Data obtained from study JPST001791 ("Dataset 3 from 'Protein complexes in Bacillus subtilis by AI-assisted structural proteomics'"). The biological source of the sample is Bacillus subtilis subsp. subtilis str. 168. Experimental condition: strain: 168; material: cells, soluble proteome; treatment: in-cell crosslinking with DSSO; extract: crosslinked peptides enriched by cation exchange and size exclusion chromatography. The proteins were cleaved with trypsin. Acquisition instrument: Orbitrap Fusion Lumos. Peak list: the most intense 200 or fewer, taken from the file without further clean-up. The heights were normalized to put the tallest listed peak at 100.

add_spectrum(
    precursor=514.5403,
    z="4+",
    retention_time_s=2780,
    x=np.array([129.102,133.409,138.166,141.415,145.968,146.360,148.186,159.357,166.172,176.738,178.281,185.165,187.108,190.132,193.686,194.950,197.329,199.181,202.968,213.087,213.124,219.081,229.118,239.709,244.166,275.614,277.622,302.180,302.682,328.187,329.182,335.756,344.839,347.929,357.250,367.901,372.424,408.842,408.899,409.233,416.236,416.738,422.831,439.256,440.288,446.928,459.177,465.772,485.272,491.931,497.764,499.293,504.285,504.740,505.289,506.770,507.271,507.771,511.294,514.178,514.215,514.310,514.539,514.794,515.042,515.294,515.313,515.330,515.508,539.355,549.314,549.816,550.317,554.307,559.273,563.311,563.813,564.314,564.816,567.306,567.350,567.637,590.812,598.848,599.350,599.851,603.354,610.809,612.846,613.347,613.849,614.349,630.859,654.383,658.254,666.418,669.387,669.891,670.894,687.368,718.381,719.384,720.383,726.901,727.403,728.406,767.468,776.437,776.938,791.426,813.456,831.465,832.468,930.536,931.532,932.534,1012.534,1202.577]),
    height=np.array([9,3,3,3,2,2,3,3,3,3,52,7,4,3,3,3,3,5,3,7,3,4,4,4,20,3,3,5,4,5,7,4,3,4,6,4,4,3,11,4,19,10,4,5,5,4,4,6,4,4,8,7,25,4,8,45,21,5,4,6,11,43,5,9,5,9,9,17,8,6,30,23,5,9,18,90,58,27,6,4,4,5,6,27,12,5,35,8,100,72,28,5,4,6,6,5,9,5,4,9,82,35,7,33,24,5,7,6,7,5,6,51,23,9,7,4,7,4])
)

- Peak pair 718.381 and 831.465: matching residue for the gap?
  For a gap of 113.084, the match is leucine or isoleucine (L/I), with residue mass 113.084.

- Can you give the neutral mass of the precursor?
  Using (m/z − 1.00728) × 4, the mass is 2054.132 Da.

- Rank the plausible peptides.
  KAETEKPDLIVLDVM(+15.99)LPK
Confidence: 0.99
Alternative assignments: none

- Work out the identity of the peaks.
  129.102 is y1-H2O+ | 213.087 is int. PD | 229.118 is int. DL | 244.166 is y2+ | 302.180 is y5++ | 302.682 is y5++ 13C | 328.187 is int. VLD | 329.182 is b3+ | 357.250 is y3+ | 408.899 is b11+++ | 409.233 is b11+++ 13C | 416.236 is y7++ | 416.738 is y7++ 13C | 439.256 is int. PDLI | 440.288 is y4-CH4SO+ | 465.772 is y8++ | 497.764 is b9-H2O++ | 504.285 is y4+ | 505.289 is y4+ 13C | 506.770 is b9++ | 507.271 is b9++ 13C | 507.771 is b9++ 13C2 | 514.539 is prec++++ | 514.794 is prec++++ 13C | 515.042 is prec++++ 13C2 | 515.294 is prec++++ 13C3 | 539.355 is y5-CH4SO+ | 554.307 is b10-H2O++ | 559.273 is b5+ | 563.311 is b10++ | 563.813 is b10++ 13C | 564.314 is b10++ 13C2 | 564.816 is b10++ 13C3 | 603.354 is y5+ | 612.846 is b11++ | 613.347 is b11++ 13C | 613.849 is b11++ 13C2 | 614.349 is b11++ 13C3 | 654.383 is y6-CH4SO+ | 669.387 is b12++ | 669.891 is b12++ 13C | 687.368 is b6+ | 718.381 is y6+ | 719.384 is y6+ 13C | 720.383 is y6+ 13C2 | 726.901 is b13++ | 727.403 is b13++ 13C | 767.468 is y7-CH4SO+ | 776.437 is b14++ | 776.938 is b14++ 13C | 813.456 is y14++ | 831.465 is y7+ | 832.468 is y7+ 13C | 930.536 is y8+ | 931.532 is y8+ 13C | 932.534 is y8+ 13C2 | 1012.534 is b9+

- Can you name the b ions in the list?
  b3, b5, b6, b9, b10, b11, b12, b13 and b14.

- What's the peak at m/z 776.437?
  Ion: b14++. m/z: 776.437. Corresponds to the first 14 residues (KAETEKPDLIVLDV), charge 2+.